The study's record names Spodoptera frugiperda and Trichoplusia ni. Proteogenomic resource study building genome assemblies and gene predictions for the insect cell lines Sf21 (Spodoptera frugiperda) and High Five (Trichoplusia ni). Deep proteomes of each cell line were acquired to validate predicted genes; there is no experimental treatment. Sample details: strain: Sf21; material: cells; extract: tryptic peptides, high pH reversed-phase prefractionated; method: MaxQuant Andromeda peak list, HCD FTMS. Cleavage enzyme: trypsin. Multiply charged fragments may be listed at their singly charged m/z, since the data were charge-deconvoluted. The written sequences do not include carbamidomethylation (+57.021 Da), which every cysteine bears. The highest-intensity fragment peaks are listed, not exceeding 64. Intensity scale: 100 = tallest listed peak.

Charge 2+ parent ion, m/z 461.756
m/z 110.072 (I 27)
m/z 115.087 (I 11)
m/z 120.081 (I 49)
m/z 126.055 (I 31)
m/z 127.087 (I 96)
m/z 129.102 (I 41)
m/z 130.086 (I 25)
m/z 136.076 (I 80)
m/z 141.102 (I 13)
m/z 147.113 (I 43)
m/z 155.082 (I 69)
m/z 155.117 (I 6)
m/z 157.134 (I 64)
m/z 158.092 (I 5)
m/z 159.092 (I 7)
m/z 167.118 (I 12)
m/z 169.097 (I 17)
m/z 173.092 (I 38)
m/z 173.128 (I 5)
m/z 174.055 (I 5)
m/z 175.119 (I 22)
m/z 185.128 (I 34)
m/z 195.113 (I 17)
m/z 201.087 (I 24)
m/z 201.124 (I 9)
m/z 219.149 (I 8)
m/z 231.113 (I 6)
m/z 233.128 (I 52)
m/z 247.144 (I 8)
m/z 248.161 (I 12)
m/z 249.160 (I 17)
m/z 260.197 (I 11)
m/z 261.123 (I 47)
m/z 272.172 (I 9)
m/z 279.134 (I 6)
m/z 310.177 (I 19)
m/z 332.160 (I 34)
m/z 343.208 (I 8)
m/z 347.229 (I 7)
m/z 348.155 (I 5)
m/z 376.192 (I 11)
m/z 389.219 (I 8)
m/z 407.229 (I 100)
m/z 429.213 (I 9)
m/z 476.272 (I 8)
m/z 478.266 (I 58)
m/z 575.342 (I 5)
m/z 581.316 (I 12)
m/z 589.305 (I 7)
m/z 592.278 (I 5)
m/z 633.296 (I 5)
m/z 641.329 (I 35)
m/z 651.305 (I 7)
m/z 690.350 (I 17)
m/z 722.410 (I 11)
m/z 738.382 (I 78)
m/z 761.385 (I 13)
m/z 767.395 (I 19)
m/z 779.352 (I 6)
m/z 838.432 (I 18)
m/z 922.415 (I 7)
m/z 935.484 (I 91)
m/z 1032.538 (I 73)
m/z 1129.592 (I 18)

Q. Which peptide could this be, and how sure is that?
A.
#1 IAPYAPYK (99%)

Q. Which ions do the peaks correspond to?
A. 129.102 -> y1-H2O | 130.086 -> y1-NH3 | 136.076 -> imm Y | 147.113 -> y1 | 157.134 -> a2 | 167.118 -> b2-H2O | 185.128 -> b2 | 310.177 -> y2 | 332.160 -> internal APY | 389.219 -> y3-H2O | 407.229 -> y3 | 429.213 -> internal PYAP | 478.266 -> y4 | 592.278 -> internal PYAPY | 641.329 -> y5 | 738.382 -> y6

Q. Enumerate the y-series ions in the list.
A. y1, y2, y3, y4, y5 and y6.

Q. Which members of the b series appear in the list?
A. b2.